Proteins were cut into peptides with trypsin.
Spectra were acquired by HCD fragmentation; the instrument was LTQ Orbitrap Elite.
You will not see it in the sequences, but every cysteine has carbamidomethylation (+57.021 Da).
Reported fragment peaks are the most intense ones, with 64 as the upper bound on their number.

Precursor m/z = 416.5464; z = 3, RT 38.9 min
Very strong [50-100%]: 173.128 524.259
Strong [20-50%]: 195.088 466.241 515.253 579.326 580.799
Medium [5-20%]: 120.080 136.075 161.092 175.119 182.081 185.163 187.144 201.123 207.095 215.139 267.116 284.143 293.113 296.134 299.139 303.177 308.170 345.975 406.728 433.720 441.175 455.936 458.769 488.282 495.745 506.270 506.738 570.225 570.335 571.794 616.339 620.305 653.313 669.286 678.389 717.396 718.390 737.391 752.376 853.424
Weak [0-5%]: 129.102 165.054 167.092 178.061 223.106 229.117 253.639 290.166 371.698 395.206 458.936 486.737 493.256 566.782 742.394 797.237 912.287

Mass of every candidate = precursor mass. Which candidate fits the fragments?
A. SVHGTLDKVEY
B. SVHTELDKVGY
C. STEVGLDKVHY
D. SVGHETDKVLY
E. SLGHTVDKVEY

E

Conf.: near certain
Fragment assignments:
182.08,y1
653.31,y5
752.38,y6
853.42,y7
495.75,y8(2+)
524.26,y9(2+)
580.80,y10(2+)
201.12,b2
395.21,b4
293.11,y2-18
486.74,y8-18(2+)
515.25,y9-18(2+)
571.79,y10-18(2+)
173.13,a2
167.09,int. GH-28
195.09,int. GH
229.12,int. VE
296.13,int. GHT
308.17,int. LGH
136.08,Imm-Y